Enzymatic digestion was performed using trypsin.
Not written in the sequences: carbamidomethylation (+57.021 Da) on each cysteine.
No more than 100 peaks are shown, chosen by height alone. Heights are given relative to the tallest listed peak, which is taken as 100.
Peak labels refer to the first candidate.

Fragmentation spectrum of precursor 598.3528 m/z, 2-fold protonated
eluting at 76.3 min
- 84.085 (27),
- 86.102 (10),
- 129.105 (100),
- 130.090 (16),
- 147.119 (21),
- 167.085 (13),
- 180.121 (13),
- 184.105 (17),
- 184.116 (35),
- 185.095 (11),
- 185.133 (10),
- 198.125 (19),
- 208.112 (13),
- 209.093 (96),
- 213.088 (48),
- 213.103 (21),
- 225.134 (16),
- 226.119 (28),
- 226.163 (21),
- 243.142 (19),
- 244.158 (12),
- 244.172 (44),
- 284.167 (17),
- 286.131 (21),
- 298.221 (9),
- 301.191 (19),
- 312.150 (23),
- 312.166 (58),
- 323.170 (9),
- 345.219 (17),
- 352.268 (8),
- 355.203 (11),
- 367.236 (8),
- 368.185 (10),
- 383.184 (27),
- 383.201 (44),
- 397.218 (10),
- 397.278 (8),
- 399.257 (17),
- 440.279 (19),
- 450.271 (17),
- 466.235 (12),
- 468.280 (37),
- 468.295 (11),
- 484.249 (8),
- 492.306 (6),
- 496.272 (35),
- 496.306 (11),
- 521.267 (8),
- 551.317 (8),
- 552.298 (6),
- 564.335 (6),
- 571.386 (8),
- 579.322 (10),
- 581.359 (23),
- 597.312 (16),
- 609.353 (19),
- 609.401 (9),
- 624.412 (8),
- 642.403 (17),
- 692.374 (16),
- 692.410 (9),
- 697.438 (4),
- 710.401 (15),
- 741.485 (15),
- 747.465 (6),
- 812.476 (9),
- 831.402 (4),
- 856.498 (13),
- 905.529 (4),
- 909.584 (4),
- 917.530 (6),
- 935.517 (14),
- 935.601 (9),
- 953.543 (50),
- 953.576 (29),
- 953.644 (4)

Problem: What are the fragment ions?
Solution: 225.134 [b2-H2O], 226.119 [b2-NH3], 243.142 [b2], 323.170 [b3-NH3], 345.219 [y3], 440.279 [y4-H2O], 468.280 [y9-H2O 2+], 571.386 [y5], 624.412 [y6-H2O], 741.485 [y7], 856.498 [y8], 935.517 [b9-NH3], 953.576 [y9]

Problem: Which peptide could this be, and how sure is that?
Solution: NKPDVALLTPK
Confidence: 95%

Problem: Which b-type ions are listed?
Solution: b2.

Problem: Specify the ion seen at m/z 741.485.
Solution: Peak at m/z 741.485, assigned y7: the last 7 residues (VALLTPK), charge 1+.

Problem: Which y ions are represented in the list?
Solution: y3, y5, y7, y8 and y9.

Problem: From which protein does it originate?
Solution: GDP-L-fucose synthase (fcl, A0ABD7CAX9, Helicobacter pylori), residues 25 to 35.